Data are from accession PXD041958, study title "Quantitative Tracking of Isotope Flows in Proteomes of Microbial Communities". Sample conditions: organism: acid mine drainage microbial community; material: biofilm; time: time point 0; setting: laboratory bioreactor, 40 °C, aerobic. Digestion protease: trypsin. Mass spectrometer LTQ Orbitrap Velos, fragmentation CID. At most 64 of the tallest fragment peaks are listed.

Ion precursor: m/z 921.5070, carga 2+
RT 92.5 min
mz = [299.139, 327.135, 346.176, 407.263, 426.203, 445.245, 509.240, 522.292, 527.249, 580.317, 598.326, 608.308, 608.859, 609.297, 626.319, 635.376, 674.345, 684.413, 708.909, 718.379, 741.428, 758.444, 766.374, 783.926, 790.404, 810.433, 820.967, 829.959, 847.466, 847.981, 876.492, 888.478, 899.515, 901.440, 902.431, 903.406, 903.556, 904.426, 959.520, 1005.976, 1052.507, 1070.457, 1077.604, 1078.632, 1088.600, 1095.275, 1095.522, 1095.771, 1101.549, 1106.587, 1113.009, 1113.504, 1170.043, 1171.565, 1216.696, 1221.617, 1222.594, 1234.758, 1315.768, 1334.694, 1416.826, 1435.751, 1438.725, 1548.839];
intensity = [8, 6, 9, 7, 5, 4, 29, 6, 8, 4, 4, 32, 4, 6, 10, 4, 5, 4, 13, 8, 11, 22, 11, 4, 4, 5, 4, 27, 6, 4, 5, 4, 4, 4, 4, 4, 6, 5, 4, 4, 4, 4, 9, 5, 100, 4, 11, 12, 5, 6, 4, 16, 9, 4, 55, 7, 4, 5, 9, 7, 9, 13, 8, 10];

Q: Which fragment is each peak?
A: y3 407.26, y4 522.29, y5 635.38, y9 1088.60, y10 1216.70, y11 1315.77, y12 1416.83, y12 2+ 708.91, y13 2+ 758.44, b2 327.14, b3 426.20, b4 527.25, b5 626.32, b12 1435.75, b12 2+ 718.38, b13 1548.84, b4-H2O 509.24, b5-H2O 608.31, a2 299.14, a5 598.33

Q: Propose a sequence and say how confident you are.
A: YYVTVKPEQVLDIFK - firm